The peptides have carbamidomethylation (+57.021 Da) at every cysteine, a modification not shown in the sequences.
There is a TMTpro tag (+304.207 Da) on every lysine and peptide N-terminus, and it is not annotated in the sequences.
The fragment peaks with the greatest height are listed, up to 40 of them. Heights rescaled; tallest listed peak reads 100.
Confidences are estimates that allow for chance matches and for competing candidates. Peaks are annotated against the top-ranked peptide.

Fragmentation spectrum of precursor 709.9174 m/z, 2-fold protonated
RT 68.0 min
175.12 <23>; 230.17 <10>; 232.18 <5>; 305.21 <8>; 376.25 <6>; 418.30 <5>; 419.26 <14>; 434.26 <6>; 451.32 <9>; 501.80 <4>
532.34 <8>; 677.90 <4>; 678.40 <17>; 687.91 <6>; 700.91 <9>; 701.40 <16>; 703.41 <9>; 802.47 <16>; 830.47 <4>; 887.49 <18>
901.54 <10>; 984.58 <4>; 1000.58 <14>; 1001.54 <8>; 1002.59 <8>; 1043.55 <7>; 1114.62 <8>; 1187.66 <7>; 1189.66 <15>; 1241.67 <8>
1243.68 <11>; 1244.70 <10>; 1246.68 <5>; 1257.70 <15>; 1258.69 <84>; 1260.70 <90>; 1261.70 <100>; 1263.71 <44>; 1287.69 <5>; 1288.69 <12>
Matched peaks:
| m/z | ion |
|---|---|
| 175.12 | y1 |
| 305.21 | whole tag |
| 418.30 | b1 |
| 532.34 | b2 |
| 700.91 | prec-18(2+) |
| 701.40 | prec-17(2+) |
| 887.49 | y7 |
| 1001.54 | y8 |
| 1244.70 | b8 |
Candidate: LNTILQEQR - about even, 60%; or something unlisted - about even, 40%
Neutral mass: 1417.820 Da

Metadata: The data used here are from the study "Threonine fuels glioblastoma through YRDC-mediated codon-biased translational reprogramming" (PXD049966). Species: Homo sapiens. Proteolytic enzyme: trypsin. Recorded with HCD fragmentation (instrument: Orbitrap Fusion Lumos).